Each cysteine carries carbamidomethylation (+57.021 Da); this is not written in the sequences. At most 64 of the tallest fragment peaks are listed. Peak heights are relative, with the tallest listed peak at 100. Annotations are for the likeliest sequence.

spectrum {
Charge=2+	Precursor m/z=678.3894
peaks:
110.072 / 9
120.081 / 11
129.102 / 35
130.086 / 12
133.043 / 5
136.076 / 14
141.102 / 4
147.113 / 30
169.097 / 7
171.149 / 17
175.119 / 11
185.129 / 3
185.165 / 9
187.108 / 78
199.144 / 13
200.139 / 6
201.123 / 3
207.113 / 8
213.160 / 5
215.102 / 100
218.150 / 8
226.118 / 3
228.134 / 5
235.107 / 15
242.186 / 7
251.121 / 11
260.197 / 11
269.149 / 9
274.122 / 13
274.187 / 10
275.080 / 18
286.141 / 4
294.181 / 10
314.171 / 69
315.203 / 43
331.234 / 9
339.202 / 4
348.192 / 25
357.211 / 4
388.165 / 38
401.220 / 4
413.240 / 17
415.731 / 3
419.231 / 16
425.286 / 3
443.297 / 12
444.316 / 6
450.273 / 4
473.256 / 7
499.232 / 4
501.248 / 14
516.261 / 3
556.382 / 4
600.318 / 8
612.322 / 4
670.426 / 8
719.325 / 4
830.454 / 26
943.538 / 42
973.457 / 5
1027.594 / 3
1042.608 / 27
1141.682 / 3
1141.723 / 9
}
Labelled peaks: 147.113 (y1), 218.150 (y2), 315.203 (y3), 443.297 (y4), 556.382 (y5), 670.426 (y6), 830.454 (y7), 415.731 (y7 2+), 943.538 (y8), 1042.608 (y9), 1141.682 (y10), 215.102 (b2), 314.171 (b3), 413.240 (b4), 129.102 (y1-H2O), 130.086 (y1-NH3), 200.139 (y2-H2O), 201.123 (y2-NH3), 425.286 (y4-H2O), 187.108 (a2), 141.102 (int PA-CO), 169.097 (int PA), 171.149 (int VV-CO), 185.165 (int VL-CO), 199.144 (int VV), 213.160 (int VL), 228.134 (int NL), 242.186 (int LK), 274.122 (int LC), 275.080 (int CN), 388.165 (int LCN), 501.248 (int LCNL), 516.261 (int CNLK), 133.043 (C(cam) immonium)
Call: DVVVLCNLKPAK (99%)
Modifications: only the fixed ones
Formula: C60H106N16O17S
Monoisotopic mass: 1354.7643 Da
Precursor error: -0.0 ppm
Cleavages seen: 10 of 11
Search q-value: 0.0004
Neutral mass: 1354.764 Da

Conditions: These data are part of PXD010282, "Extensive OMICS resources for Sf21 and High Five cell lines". The study covers Spodoptera frugiperda and Trichoplusia ni. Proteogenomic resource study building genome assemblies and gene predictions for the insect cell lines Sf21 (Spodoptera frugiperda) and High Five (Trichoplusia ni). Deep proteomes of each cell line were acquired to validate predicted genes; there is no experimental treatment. Experimental condition: strain: Sf21; material: cells; extract: tryptic peptides, high pH reversed-phase prefractionated; method: MaxQuant Andromeda peak list, HCD FTMS. Enzyme used for proteolysis: trypsin. Where isotope peaks gave a fragment's charge, it was converted to its singly charged m/z.